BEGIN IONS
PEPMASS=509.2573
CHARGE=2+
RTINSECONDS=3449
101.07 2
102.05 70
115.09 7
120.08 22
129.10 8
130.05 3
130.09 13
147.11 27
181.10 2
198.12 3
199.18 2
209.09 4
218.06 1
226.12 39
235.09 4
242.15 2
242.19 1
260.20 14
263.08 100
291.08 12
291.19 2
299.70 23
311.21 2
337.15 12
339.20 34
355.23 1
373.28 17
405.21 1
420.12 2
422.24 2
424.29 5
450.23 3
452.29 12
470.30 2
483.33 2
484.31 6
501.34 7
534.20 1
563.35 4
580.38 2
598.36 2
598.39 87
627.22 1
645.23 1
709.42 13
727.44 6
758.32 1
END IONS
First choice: C(pyrocam)FEPQLLK, probability 0.75
Assignments:
147.11,y1 +K
260.20,y2 +L
373.28,y3 +L
501.34,y4 +Q
598.39,y5 +P
299.70,y5^2+
727.44,y6 +E
291.08,b2 +C(pyrocam)F
420.12,b3 +E
645.23,b5 +PQ
758.32,b6 +L
129.10,y1-H2O
130.09,y1-NH3
242.19,y2-H2O
483.33,y4-H2O
484.31,y4-NH3
291.19,y5-NH3^2+
709.42,y6-H2O
627.22,b5-H2O
263.08,a2
198.12,PQ-CO internal
226.12,PQ internal
242.15,QL internal
339.20,PQL internal
355.23,QLL internal
452.29,PQLL internal
101.07,imm(Q)
102.05,imm(E)
120.08,imm(F)

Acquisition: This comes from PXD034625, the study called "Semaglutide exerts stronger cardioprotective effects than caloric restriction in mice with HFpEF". This sample is of Mus musculus origin. The sample: material: blood plasma. The protease here was trypsin. Fragmented by HCD.